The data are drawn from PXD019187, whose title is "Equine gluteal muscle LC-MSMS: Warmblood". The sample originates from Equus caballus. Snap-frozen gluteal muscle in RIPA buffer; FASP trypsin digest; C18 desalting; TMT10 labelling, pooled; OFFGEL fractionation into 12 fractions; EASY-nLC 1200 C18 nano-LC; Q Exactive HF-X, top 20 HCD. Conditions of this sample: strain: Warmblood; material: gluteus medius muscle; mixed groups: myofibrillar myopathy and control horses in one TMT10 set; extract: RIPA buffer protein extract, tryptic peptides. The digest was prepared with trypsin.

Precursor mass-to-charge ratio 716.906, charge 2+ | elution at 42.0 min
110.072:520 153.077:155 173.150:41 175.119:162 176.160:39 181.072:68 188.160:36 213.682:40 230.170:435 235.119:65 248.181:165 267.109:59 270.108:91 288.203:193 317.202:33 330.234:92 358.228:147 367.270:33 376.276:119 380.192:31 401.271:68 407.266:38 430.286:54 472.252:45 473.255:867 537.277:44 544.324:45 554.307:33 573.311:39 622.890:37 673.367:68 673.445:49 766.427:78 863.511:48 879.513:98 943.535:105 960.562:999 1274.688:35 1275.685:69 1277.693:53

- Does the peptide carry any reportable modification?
  Yes. Modification entry: a TMT 6/10/11-plex tag on the N-terminus.

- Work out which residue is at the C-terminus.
  Arginine (R).

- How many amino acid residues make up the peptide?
  10 residues long.

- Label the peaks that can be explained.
  175.119 = y1, 288.203 = y2, 554.307 = y4, 863.511 = y7, 960.562 = y8, 358.228 = b1, 473.255 = b2, 766.427 = b5, 879.513 = b6, 573.311 = b8^2, 537.277 = y4-NH3, 943.535 = y8-NH3, 330.234 = a1, 267.109 = HE internal, 380.192 = IHE internal, 407.266 = PPVI internal, 544.324 = PPVIH internal, 673.367 = PPVIHE internal, 110.072 = H immonium, 230.170 = cleaved tag

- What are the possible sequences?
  {"[TMT6plex]-QDPPVIHELR": "99%"}